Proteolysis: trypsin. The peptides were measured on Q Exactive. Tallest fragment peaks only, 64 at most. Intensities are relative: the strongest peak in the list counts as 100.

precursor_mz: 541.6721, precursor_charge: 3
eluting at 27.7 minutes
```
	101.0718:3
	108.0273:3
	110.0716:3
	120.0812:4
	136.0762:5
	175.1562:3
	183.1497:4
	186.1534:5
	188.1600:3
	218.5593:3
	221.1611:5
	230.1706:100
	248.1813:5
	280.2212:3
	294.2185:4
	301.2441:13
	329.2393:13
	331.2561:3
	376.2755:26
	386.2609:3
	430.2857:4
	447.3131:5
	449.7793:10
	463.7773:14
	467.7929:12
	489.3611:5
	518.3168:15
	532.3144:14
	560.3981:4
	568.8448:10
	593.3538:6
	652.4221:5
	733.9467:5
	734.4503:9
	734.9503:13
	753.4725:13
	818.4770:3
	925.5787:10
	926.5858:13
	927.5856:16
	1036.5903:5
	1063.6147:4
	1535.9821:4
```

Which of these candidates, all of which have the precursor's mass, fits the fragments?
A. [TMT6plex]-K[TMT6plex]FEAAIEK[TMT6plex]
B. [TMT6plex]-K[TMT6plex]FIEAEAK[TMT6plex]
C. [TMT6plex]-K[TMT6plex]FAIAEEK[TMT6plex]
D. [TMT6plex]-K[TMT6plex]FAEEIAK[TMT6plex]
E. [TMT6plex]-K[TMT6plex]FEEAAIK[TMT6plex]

D; [TMT6plex]-K[TMT6plex]FAEEIAK[TMT6plex]. Series b and y, matched ions: 4 for A, 4 for B, 4 for C, 9 for D and 7 for E.

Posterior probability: 99%
Ions assigned:
| m/z | ion |
|---|---|
| 230.17 | intact tag |
| 376.28 | y1+ |
| 532.31 | b5++ |
| 467.79 | b4++ |
| 447.31 | y2+ |
| 1036.59 | y7+ |
| 560.40 | y3+ |
| 294.22 | b1++ |
| 1063.61 | b5+ |
| 430.29 | y2-NH3+ |
| 120.08 | imm F |
| 818.48 | y5+ |